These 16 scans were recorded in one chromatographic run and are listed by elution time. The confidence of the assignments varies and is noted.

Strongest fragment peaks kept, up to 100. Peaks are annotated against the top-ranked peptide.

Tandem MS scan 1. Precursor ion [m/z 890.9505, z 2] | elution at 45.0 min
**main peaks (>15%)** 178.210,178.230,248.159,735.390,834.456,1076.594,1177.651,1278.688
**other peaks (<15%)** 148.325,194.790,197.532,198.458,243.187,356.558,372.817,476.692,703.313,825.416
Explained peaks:
248.16,y2
735.39,y7
834.46,y8
1076.59,y9
1177.65,y10
1278.69,y11
Possible sequences:
  SANTETTK(gg)VTGSLETK [strong, 90%]
Protein match: Non-selective voltage-gated ion channel VDAC1 (VDAC1, P21796)
Position in protein: 46-61
Termini: one end was not made by the enzyme

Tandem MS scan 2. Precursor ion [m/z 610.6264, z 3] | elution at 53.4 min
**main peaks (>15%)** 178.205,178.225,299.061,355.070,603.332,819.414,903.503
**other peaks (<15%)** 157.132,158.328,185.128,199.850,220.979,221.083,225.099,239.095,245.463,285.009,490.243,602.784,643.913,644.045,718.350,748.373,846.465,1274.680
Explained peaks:
225.10,b2
490.24,y4
603.33,y5
718.35,y6
819.41,y7
Possible sequences:
  SHC(cam)LK(gg)N(deam)GVTDLSMPR [strong, 85%]
Protein match: ADP-ribose glycohydrolase OARD1 (OARD1, Q9Y530)
Position in protein: 105-119

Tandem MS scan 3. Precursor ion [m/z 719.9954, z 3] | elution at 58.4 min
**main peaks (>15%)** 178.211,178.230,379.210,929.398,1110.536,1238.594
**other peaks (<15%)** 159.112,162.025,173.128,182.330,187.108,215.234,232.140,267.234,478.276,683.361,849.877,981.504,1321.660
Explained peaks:
159.11,a2
187.11,b2
232.14,y2
379.21,y3
478.28,y4
929.40,y14(2+)
1110.54,y8
1238.59,y9
Possible sequences:
  VSIC(cam)DENTQETC(cam)K(gg)VFGR picked at isotope +1 [very strong, 99%]
Protein match: DNA helicase B (HELB, Q8NG08)
Position in protein: 63-79

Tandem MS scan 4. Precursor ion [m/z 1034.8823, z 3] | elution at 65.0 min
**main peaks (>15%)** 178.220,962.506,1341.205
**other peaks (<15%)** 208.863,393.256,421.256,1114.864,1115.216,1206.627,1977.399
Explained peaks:
421.26,b4
962.51,y16(2+)
1206.63,y20(2+)
1341.21,y23(2+)
Possible sequences:
  AVLHPTAPLYDPEAK(gg)QLRPAC(cam)AQALTR picked at isotope +1 [weak, 60%]

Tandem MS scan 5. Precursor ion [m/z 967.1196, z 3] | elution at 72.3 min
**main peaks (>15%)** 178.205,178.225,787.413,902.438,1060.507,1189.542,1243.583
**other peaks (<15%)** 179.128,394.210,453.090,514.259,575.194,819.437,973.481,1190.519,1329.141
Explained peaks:
394.21,y6(2+)
787.41,y6
902.44,y7
973.48,y8
1060.51,y9
1189.54,y10
Possible sequences:
  EK(gg)LGPQDSDPTEANLESADPELC(cam)IR picked at isotope +1 [weak, 60%]

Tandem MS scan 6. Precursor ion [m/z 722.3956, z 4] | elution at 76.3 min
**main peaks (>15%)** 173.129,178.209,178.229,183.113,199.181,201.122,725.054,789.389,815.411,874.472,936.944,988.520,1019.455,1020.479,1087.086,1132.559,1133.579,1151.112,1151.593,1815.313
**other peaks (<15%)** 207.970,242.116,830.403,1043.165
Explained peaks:
173.13,a2
183.11,b2-18
201.12,b2
725.05,y18(3+)
789.39,y6
1019.46,y8
1087.09,y18(2+)
1132.56,y9
1151.11,y20(2+)
Possible sequences:
  VTASLLGAPSK(gg)TSSLLILTENENEKR picked at isotope +1 [weak, 60%]

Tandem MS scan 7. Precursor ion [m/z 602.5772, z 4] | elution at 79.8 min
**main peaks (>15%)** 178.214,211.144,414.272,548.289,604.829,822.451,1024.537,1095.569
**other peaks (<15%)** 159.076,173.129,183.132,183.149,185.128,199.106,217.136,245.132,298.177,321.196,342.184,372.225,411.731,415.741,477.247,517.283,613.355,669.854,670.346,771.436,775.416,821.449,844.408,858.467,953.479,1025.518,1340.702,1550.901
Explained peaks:
159.08,b2
183.15,PL-28 internal
185.13,LA internal
211.14,PL internal
217.14,LM-28 internal
245.13,LM internal
298.18,ISP internal
342.18,y10(3+)
411.73,y8(2+)
414.27,y4
477.25,y9(2+)
517.28,y15(3+)
548.29,y11(2+)
604.83,y12(2+)
670.35,y13(2+)
771.44,b7
775.42,y15(2+)
822.45,y8
858.47,b8
953.48,y9
1024.54,y10
1095.57,y11
Possible sequences:
  TGSK(gg)LGISPLMLAAMN(deam)GHVPAVK [strong, 85%]
Protein match: Ankyrin repeat and KH domain-containing protein 1 (ANKHD1, Q8IWZ3)
Position in protein: 1185-1207

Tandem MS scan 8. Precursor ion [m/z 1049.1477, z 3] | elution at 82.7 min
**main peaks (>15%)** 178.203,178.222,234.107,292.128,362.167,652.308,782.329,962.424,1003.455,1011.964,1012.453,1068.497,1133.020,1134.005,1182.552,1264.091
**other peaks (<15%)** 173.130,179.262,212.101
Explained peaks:
234.11,y3
292.13,YQ internal
362.17,y4
652.31,b6
782.33,y7
962.42,b16(2+)
1003.46,b17-17(2+)
1011.96,b17(2+)
1068.50,b18(2+)
1133.02,b19(2+)
1182.55,b20(2+)
1264.09,b21(2+)
Possible sequences:
  IADNHTPK(gg)ELGMEEEDVIEVYQEQTGG [strong, 90%]
Protein match: Small ubiquitin-related modifier 1 (SUMO1, P63165)
Position in protein: 71-97
Termini: one end was not made by the enzyme

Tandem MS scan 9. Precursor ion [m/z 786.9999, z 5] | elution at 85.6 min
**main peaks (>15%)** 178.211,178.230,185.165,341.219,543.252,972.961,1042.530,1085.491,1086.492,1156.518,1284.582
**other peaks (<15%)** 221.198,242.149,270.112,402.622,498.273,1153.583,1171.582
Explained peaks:
185.17,a2
341.22,b3
543.25,y9(2+)
972.96,y17(2+)
1085.49,y9
1086.49,y9 iso1
1156.52,y10
1284.58,y11
Possible sequences:
  VLQIVTNRDDVQGYAAK(gg)TVFEALQAPAC(cam)HENMVK picked at isotope +1 [weak, 60%]

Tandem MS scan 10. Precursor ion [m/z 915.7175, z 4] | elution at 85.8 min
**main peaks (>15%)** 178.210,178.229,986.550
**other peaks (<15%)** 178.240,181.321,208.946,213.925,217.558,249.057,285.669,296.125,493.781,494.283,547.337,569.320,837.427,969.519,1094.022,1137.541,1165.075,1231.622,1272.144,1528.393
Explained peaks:
493.78,y9(2+)
494.28,y9(2+) iso1
547.34,y5
969.52,y9-17
986.55,y9
1231.62,y11
Possible sequences:
  VGLSYIYNTVQQHK(gg)PEQGSLANMPNLDSVTLK picked at isotope +1 [weak, 40%]
  VGLSYIYN(deam)TVQQHK(gg)PEQGSLANMPNLDSVTLK [very weak, 10%]
Deamidation and a 13C precursor both add about 1 Da.

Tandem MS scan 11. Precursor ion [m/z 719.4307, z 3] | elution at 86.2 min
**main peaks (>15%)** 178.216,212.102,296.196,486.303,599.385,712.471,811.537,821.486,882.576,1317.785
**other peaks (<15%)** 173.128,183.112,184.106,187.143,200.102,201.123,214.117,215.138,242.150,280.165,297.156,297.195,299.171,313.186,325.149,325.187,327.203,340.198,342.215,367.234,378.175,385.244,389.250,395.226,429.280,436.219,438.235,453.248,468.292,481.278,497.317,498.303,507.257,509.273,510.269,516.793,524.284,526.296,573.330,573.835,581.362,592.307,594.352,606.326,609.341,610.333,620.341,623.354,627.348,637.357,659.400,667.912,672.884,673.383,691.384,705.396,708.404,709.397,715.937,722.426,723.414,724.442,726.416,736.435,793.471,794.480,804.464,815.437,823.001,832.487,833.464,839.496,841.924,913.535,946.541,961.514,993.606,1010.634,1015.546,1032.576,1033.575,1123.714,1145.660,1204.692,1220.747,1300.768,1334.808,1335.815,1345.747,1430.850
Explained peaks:
325.19,b4
453.25,b6
510.27,b7
573.33,y10-17(2+)
573.84,y10-17(2+) iso1
623.35,b8
659.40,y6
736.44,b9
804.46,b17(2+)
1145.66,y10-17
Possible sequences:
  AGPVAGGLLSPARLYAIAAKEK picked at isotope +3 [weak, 45%]

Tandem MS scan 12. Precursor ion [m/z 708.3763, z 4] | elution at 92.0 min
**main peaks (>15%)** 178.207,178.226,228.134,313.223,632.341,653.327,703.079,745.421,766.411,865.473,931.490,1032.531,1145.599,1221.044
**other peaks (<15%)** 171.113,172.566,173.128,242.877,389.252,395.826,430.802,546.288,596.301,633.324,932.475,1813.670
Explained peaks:
171.11,b2
228.13,b3
389.25,y2
632.34,y4
745.42,y5
931.49,y7
1032.53,y8
Possible sequences:
  GLGILSLK(gg)QQEMMAALTDAIQDK(gg)K [very weak, 35%]

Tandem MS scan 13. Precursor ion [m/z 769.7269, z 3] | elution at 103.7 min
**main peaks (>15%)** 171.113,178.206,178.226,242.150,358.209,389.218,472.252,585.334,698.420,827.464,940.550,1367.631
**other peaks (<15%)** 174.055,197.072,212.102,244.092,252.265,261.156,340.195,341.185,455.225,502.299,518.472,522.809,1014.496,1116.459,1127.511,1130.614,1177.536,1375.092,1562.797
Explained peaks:
171.11,b2
212.10,NP internal
242.15,b3
244.09,QD internal
261.16,y2
341.19,y3-17
358.21,y3
389.22,b4
455.23,y4-17
472.25,y4
502.30,b5
585.33,y5
698.42,y6
827.46,y7
940.55,y8
1014.50,b10
1130.61,y9
1177.54,b11
1367.63,b12
1562.80,y13
Possible sequences:
  GLAFIQDPDGYW(kyn)IEILNPNK [strong, 90%]
Protein match: Lactoylglutathione lyase (GLO1, Q04760)
Position in protein: 160-179

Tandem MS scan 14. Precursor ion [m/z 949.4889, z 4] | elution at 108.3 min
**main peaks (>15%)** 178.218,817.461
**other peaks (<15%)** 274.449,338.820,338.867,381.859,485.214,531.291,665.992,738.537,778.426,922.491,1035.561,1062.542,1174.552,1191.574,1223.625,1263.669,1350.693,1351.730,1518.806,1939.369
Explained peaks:
778.43,b7
817.46,y6
922.49,b9
1035.56,b10
1062.54,y8
1174.55,y9-17
1191.57,y9
1263.67,b12
1350.69,b13
1518.81,b15
Possible sequences:
  LPEDPLLSGLLDSPALK(gg)AC(cam)LDTAVENMPSLK(gg)MK [weak, 40%]

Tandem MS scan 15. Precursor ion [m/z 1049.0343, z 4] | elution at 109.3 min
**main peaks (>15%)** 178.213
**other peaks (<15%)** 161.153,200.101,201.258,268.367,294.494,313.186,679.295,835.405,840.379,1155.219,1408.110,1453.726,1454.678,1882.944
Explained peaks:
200.10,b2
313.19,b3
835.41,y6
1453.73,y12
1882.94,y34-18(2+)
Possible sequences:
  QALPTEAAILTLAPHSSYFDAIPVTMTMSSIVMK(gg)AESR picked at isotope +1 [weak, 60%]

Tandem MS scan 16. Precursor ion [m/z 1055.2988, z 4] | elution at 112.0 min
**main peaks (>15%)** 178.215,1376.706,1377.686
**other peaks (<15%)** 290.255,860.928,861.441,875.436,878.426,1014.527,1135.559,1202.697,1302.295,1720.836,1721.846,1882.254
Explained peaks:
860.93,y16(2+)
875.44,b14(2+)
878.43,y7
1135.56,y10
1376.71,b11
1720.84,y16
1721.85,y16 iso1
Possible sequences:
  AK(gg)YGIRDDMVLPFEPVPVIEIPGFGNLSAVTIC(cam)DELK picked at isotope +1 [weak, 60%]

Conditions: In terms of species, the sample is from Homo sapiens. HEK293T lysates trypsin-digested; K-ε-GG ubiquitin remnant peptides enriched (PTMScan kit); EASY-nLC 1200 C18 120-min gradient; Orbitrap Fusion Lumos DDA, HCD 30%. Experimental condition: strain: HEK293T; material: cells; genotype: mysterin RING finger mutant (H4014N) overexpression; extract: K-ε-GG ubiquitin remnant peptide enrichment. The peptides come from proteins digested with trypsin. Fragmentation: HCD; instrument: Orbitrap Fusion Lumos.